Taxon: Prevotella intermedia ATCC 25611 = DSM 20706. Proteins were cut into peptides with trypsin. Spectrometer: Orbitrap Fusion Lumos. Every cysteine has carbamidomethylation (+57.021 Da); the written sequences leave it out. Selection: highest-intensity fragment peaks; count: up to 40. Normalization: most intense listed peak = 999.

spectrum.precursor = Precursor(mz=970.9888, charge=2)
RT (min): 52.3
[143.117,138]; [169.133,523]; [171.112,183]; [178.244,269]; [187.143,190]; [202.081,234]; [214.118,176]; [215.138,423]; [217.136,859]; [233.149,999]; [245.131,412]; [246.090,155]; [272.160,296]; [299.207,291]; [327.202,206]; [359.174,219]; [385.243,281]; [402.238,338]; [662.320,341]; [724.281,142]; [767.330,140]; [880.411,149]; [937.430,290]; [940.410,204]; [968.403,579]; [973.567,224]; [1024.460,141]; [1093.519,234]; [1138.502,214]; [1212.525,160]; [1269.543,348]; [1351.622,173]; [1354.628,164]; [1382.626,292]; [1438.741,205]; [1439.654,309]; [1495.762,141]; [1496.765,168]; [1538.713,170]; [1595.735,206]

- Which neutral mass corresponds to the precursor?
  From (m/z − 1.00728) × 2 we get 1939.963 Da.

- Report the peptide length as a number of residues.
  19 amino acid residues.

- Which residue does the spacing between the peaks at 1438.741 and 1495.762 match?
  Measured gap 57.021 versus residue mass 57.021: a match to glycine (G).

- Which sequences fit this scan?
  LMNSGPACHPFGIGVGLTL
Match confidence: very high

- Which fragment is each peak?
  [(233.149, "y2"), (217.136, "a2"), (968.403, "b9"), (215.138, "y2-18"), (245.131, "b2"), (1269.543, "b12"), (1439.654, "b14"), (272.160, "int(GLT)"), (1382.626, "b13"), (385.243, "y4-18"), (202.081, "int(NS)"), (973.567, "y10"), (359.174, "b3"), (327.202, "int(GIGV)"), (1595.735, "b16"), (1438.741, "y14"), (940.410, "a9"), (171.112, "int(GI)"), (214.118, "int(GVG)"), (1538.713, "b15"), (1496.765, "y15 13C"), (1354.628, "a13"), (1212.525, "b11"), (246.090, "int(MN)"), (1495.762, "y15"), (143.117, "int(GI-28)")]